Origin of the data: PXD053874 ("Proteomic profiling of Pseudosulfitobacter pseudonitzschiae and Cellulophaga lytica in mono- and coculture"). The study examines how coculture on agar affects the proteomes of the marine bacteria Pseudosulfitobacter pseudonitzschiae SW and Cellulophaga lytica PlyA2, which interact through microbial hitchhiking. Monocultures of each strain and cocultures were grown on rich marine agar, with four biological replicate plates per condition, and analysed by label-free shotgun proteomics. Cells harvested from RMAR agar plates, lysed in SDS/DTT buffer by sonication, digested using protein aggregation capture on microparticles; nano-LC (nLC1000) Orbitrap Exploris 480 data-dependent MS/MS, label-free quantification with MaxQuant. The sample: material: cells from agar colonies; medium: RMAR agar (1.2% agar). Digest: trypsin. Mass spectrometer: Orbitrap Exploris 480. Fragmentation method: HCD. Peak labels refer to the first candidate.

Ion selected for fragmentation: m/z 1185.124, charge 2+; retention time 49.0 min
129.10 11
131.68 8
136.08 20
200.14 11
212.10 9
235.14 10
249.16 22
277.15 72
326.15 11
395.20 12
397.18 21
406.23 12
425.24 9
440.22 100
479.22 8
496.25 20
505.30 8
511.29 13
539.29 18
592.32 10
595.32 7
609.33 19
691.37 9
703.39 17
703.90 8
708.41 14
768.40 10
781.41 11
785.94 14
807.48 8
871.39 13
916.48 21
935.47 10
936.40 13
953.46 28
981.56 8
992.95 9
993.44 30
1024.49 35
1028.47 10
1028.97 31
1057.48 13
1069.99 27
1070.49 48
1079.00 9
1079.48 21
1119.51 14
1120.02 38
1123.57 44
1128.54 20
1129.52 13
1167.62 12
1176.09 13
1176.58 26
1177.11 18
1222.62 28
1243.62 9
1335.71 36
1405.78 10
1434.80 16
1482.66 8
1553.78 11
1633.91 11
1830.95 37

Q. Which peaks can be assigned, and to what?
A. b3 = 440.22; b2 = 277.15; y11 = 1123.57; y18 = 1830.95; y13 = 1335.71; y10 = 1024.49; y12 = 1222.62; y9 = 953.46; a2 = 249.16; internal PNNA = 397.18; imm(Y) = 136.08; internal PNNAV = 496.25; internal PNNAVL = 609.33; b4 = 539.29; y14 = 1434.80; a4 = 511.29; y4 = 406.23; y1-H2O = 129.10; internal PNN = 326.15; y7 = 781.41; b8 = 935.47; internal PN = 212.10; y5 = 505.30

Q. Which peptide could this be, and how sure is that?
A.
  IYYVPNNAVLVVAGDFEVASTK (99%)

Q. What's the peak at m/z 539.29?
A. The peak at m/z 539.29 is the ion b4, which here means the first 4 residues (IYYV), charge 1+.

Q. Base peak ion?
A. m/z 440.22, ion b3, the first 3 residues (IYY), charge 1+.